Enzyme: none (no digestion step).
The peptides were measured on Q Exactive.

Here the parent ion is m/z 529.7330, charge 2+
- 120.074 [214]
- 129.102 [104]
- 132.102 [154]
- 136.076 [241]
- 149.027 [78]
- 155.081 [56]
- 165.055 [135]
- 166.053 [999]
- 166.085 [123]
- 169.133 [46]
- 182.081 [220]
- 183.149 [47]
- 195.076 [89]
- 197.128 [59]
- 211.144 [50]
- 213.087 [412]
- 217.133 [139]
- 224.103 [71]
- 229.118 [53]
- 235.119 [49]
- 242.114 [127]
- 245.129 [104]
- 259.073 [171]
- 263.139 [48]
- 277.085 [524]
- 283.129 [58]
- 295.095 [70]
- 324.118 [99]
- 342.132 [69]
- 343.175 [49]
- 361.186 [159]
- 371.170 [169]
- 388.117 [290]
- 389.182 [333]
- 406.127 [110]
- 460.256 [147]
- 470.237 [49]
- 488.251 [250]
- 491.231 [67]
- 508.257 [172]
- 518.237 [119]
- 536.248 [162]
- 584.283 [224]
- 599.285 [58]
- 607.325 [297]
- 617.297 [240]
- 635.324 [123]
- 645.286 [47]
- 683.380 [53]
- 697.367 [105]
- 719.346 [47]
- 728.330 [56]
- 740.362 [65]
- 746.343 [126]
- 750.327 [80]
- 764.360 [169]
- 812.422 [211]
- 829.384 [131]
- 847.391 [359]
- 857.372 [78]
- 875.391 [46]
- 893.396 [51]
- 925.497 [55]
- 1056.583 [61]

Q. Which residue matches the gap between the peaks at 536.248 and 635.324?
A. The residue matching the gap of 99.076 is valine (V), residue mass 99.068.

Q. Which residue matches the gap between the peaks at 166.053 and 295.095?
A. Measured gap 129.042 versus residue mass 129.043: a match to glutamate (E).

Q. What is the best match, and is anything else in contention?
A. FPGSFVEEM[+15.9949] (prob. 98%)

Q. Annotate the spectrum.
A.
y1	166.053
a2	217.133
int(PGS-H2O)	224.103
int(PGS)	242.114
b2	245.129
y2-H2O	277.085
y2	295.095
a4	361.186
b4-H2O	371.170
b4	389.182
y3-H2O	406.127
int(PGSFV)	488.251
a5	508.257
b5-H2O	518.237
b5	536.248
a6	607.325
b6	635.324
b7-H2O	746.343
y7-CH4SO	750.327
b7	764.360
b8-H2O	875.391
b8	893.396